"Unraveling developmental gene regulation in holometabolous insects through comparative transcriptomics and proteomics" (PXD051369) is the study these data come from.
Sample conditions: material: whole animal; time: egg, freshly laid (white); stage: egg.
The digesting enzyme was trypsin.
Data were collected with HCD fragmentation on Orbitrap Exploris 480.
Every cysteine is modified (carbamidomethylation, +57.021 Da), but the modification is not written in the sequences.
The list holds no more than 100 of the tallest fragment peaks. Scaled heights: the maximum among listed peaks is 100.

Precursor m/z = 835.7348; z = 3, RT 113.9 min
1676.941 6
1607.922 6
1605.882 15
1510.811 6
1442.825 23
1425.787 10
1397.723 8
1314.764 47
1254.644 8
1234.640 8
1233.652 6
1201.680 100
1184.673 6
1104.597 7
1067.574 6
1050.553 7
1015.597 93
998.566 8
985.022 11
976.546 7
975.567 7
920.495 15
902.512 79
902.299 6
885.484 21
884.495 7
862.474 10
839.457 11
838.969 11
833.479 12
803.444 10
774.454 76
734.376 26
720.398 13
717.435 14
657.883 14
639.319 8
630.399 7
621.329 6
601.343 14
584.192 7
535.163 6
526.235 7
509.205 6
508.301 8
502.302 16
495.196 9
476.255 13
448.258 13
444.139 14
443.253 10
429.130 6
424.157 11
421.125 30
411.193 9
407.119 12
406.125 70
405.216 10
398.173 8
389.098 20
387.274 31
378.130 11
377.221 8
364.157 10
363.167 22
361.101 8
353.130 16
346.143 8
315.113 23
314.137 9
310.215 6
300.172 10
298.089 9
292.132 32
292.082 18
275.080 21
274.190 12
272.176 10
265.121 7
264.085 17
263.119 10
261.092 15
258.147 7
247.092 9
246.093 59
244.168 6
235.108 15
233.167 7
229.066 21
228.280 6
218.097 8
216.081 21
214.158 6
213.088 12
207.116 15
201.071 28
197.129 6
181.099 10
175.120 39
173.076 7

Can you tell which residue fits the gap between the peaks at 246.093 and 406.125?
Between the peaks lies a gap of 160.032, matching cysteine (C) with carbamidomethylation, for which the residue mass is 160.031.

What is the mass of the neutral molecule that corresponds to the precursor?
2504.183 Da. Working: subtract the proton mass 1.00728 from the m/z, then multiply by 3.

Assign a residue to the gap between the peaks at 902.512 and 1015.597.
The spacing comes out at 113.085. That corresponds to leucine or isoleucine (L/I), residue mass 113.084.

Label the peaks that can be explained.
- y1 +R, 175.120
- y2 +V, 274.190
- y3 +I, 387.274
- y4 +D, 502.302
- y5 +K, 630.399
- y6 +S, 717.435
- y7 +G, 774.454
- y8 +Q, 902.512
- y9 +L, 1015.597
- y9²⁺, 508.301
- y10 +W, 1201.680
- y10²⁺, 601.343
- y11 +L, 1314.764
- y11²⁺, 657.883
- y12 +Q, 1442.825
- y13 +Y, 1605.882
- y13²⁺, 803.444
- y14²⁺ +A, 838.969
- y15²⁺ +Y, 920.495
- y16²⁺ +E, 985.022
- b2 +MN, 246.093
- b3 +C, 406.125
- y8-H2O, 884.495
- y8-NH3, 885.484
- y9-NH3, 998.566
- y12-NH3, 1425.787
- b2-NH3, 229.066
- b3-NH3, 389.098
- a2, 218.097
- a3, 378.130
- internal-YA-CO, 207.116
- internal-YA, 235.108
- internal-ME, 261.092
- internal-CM-CO, 264.085
- internal-LW-CO, 272.176
- internal-CM, 292.082
- internal-YQ, 292.132
- internal-LW, 300.172
- internal-AYQ, 363.167
- internal-YAY, 398.173
- internal-YQL, 405.216
- internal-CME, 421.125
- internal-MEY, 424.157
- internal-AYQL, 476.255
- internal-MEYA, 495.196
- internal-YAYQ, 526.235
- internal-CMEY, 584.192

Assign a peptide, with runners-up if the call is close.
MNCMEYAYQLWLQGSKDIVR, probability 99%

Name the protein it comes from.
Low molecular mass lipoprotein 3 (LP3, Q00802), residues 72 to 91 (shared; other genes: 7).

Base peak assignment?
m/z 1201.680 is identified as y10, representing the last 10 residues (WLQGSKDIVR), charge 1+.